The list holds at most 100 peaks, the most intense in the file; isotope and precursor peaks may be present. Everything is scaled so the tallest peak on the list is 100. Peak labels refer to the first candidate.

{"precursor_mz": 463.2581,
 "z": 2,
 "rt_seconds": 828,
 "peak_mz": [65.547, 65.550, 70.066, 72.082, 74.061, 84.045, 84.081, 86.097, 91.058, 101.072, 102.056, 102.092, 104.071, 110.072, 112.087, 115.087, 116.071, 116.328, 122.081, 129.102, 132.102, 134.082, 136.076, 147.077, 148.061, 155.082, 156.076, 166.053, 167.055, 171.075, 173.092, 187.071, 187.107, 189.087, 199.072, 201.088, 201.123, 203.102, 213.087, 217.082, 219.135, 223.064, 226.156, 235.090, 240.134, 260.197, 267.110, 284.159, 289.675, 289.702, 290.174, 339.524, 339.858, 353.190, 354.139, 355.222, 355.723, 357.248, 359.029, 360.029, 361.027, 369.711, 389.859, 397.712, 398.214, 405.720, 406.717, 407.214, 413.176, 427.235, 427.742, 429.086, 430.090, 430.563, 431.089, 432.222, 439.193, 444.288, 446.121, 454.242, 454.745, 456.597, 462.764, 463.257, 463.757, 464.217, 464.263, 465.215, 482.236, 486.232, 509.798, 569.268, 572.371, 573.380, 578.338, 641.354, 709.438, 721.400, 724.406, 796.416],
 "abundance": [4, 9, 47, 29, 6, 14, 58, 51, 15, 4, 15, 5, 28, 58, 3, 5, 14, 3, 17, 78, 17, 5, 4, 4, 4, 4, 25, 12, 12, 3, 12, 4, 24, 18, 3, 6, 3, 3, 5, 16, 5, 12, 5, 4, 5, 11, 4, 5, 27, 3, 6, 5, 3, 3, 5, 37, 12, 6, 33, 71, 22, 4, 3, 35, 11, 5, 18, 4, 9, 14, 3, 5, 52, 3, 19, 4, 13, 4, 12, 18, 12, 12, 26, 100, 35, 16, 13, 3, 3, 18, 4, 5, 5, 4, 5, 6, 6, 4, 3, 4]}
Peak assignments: 70.066 (P immonium); 84.045 (E-H2O immonium); 84.081 (K-NH3 immonium); 86.097 (L/I immonium); 102.056 (E immonium); 110.072 (H immonium); 132.102 (y1); 189.087 (a2); 199.072 (b2-H2O); 217.082 (b2); 260.197 (y2); 354.139 (b3); 355.222 (y6++); 355.723 (y6++ isotope); 357.248 (y3); 397.712 (b7++); 398.214 (b7++ isotope); 454.242 (a4); 463.257 (prec++); 463.757 (prec++ isotope); 482.236 (b4); 569.268 (b5); 709.438 (y6)
Matches: {"SEHKSPKL": 0.99}
Modified residues: none
Precursor error: -1.3 ppm
Backbone bonds with an ion: 6 of 7
Taxon: Homo sapiens
Measured neutral mass: 924.502 Da
Order not fixed by the main ion series: S1-E2

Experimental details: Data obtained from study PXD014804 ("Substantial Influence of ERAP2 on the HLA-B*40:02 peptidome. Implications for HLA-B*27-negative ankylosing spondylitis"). organism=Homo sapiens. Sample details: strain: HMy2.C1R transfected with HLA-B*40:02; material: B lymphoblastoid cells; extract: HLA class I-bound peptides (W6/32 immunoaffinity, acid elution). The samples were not digested with a protease. The instrument in this experiment was Q Exactive; ions were fragmented by HCD.